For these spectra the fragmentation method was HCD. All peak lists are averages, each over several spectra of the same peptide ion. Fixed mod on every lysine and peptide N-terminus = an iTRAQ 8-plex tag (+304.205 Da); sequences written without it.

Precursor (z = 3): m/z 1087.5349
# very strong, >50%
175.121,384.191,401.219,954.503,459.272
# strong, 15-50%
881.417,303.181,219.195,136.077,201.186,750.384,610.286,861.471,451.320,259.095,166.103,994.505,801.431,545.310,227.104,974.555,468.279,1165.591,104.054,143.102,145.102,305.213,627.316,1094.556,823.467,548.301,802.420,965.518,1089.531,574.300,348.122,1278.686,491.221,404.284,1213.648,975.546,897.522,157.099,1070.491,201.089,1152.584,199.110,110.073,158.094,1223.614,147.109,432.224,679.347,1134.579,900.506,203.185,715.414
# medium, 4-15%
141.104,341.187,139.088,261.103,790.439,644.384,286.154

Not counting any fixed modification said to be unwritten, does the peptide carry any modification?
Modifications to report: none.

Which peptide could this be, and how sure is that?
NEMAMLGTALNNMSAELAESYAVLEQR [high]

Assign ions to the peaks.
104.054 -> immonium M | 136.077 -> immonium Y | 158.094 -> y1-17 | 175.121 -> y1 | 286.154 -> y2-17 | 303.181 -> y2 | 305.213 -> intact tag | 432.224 -> y3 | 545.310 -> y4 | 548.301 -> b2 | 574.300 -> y10-18^2 | 644.384 -> y5 | 679.347 -> b3 | 715.414 -> y6 | 750.384 -> b4 | 861.471 -> y7-17 | 881.417 -> b5 | 965.518 -> y8 | 994.505 -> b6 | 1094.556 -> y9 | 1134.579 -> b8-18 | 1152.584 -> b8 | 1165.591 -> y10 | 1223.614 -> b9 | 1278.686 -> y11

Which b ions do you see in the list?
b2, b3, b4, b5, b6, b8 and b9.

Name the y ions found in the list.
y1, y2, y3, y4, y5, y6, y8, y9, y10 and y11.

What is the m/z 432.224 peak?
m/z: 432.224 | Ion: y3 | Description: the last 3 residues (EQR), charge 1+

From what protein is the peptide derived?
Nitrate/nitrite sensor protein NarX (narX, P0AFA2), residues 207 to 233.